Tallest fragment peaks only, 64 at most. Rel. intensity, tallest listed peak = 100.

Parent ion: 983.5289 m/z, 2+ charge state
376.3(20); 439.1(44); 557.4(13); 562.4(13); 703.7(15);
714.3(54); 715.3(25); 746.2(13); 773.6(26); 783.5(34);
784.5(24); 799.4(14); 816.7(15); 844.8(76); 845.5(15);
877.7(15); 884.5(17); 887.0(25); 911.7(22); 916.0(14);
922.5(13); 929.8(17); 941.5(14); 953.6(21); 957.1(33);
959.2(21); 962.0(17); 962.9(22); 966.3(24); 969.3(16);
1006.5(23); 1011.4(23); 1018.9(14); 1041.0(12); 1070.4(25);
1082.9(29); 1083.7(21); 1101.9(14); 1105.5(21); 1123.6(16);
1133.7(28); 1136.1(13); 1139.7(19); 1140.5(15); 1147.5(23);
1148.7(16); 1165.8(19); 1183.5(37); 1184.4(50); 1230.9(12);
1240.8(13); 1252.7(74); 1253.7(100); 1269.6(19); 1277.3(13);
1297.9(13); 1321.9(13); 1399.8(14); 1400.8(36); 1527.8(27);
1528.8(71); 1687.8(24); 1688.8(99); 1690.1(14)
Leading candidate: (tmt)-LDVLINNAGIFQC(cam)PY (almost certain, 99%)
PTMs: a TMT 6/10/11-plex tag on the N-terminus and carbamidomethylation on C13
Chemical formula: C87[13C]4H141N20[15N]O25S
Bonds covered: 8 of 14
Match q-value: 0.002
From protein: Retinol dehydrogenase 14 (RDH14, Q9HBH5)
Residues: 136-150
Organism: Homo sapiens
Measured neutral mass: 1965.043 Da
Peptide ends: one end was not made by the enzyme
Stretches of unproven order: L1-V3, N6-A8, P14-Y15
Fragment matches: 439.1 (y3), 557.4 (b3), 714.3 (y5), 715.3 (y5 isotope), 783.5 (b5), 884.5 (y7), 1139.7 (b9), 1183.5 (y10), 1252.7 (b10), 1399.8 (b11), 1527.8 (b12), 1687.8 (b13)

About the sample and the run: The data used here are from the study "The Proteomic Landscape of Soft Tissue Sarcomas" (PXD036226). Sample source (organism): Homo sapiens. Experimental condition: material: formalin-fixed paraffin-embedded tumour tissue; clinical group: soft tissue sarcoma; mixed: 10 sarcoma patient samples plus pooled reference; fraction: high-pH fraction 05. The proteins had been digested by trypsin. Tandem mass spectra were obtained on Orbitrap Fusion Lumos by means of CID fragmentation. Fragment tolerance: 0.5 m/z.